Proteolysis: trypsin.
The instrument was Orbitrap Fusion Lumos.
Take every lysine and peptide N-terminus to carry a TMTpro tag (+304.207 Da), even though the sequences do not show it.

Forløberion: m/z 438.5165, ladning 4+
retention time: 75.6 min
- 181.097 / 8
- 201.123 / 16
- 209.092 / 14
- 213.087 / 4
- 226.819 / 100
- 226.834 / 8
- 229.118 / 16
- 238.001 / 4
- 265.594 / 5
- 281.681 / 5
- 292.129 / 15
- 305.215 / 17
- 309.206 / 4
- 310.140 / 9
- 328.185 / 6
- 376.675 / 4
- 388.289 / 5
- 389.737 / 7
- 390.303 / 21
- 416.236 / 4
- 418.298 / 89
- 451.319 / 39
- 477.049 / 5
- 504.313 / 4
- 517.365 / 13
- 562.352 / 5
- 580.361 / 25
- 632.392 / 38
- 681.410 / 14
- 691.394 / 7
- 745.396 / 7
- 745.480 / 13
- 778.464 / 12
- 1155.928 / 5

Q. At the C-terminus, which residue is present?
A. Lysine, i.e. K.

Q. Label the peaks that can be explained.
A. 418.298 b1; 451.319 y1; 632.392 b3; 580.361 y2; 390.303 a1; 305.215 intact tag; 229.118 internal DI; 201.123 internal DI-CO; 681.410 y3; 517.365 b2; 745.480 b4; 778.464 y4; 389.737 y4^2; 328.185 internal VDI; 281.681 y2-H2O^2; 562.352 y2-H2O

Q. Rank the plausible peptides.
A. {"LVDIVEPTEK": "confident"}

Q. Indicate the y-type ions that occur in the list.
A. y1, y2, y3 and y4.